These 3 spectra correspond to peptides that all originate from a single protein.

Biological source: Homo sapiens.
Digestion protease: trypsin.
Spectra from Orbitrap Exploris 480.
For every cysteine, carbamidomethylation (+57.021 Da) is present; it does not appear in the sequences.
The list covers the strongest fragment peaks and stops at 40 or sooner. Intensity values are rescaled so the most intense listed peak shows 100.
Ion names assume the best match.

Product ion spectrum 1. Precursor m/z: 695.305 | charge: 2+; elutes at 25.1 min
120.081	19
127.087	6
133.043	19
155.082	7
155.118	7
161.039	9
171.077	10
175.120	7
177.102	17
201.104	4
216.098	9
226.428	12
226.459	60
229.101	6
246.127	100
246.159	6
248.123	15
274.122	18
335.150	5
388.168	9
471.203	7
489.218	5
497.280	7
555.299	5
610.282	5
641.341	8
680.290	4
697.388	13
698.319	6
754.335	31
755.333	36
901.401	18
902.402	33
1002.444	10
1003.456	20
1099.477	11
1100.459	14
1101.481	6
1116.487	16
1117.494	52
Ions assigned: 246.127: a2 | 754.335: y6 | 133.043: a1 | 120.081: imm F | 901.401: y7 | 274.122: b2 | 1116.487: y9 | 1099.477: y9-NH3 | 1002.444: y8 | 388.168: b3 | 216.098: internal NT | 175.120: y1 | 471.203: b4-H2O | 335.150: y2 | 489.218: b4 | 610.282: y4 | 680.290: y5-NH3
First choice: CINTFGSFQCR (prob. 99%)

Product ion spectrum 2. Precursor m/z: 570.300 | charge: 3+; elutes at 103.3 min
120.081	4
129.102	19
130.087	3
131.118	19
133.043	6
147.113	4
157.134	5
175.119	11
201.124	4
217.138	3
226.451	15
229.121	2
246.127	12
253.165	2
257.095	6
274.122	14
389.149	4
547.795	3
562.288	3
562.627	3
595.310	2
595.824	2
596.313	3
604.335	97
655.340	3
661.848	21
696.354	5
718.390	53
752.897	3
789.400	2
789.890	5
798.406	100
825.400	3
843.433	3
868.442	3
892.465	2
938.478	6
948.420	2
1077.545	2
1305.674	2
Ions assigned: 798.406: y12++ | 604.335: y9++ | 718.390: y11++ | 661.848: y10++ | 274.122: b2 | 246.127: a2 | 175.119: y1 | 133.043: imm C(cam) | 938.478: y7 | 789.890: y12-NH3++ | 696.354: y5 | 389.149: internal CLD | 120.081: imm F | 547.795: y8++ | 825.400: y6 | 1077.545: y8-NH3 | 1305.674: y10-NH3 | 595.824: y9-NH3++ | 789.400: y12-H2O++
First choice: ICLDIRLETCFLR (prob. 99%)

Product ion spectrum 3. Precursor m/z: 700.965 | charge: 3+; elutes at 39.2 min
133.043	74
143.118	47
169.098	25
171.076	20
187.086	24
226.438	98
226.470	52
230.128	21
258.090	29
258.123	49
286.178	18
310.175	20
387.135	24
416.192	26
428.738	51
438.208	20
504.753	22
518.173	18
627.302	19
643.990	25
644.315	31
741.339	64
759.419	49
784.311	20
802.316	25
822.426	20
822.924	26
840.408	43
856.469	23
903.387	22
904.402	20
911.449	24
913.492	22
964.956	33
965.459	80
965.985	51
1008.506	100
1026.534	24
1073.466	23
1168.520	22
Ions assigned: 1008.506: y9 | 133.043: imm C(cam) | 741.339: y6 | 258.123: b2 | 840.408: y7 | 416.192: b4 | 802.316: b7 | 387.135: internal PCE | 911.449: y8 | 504.753: y9++ | 1168.520: y10 | 230.128: a2 | 784.311: b7-H2O | 310.175: y2 | 627.302: y5 | 518.173: internal PCEM
First choice: AWGTPCEMCPAVNTSEYK (prob. 99%)

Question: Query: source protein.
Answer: Fibrillin-1 (FBN1, P35555).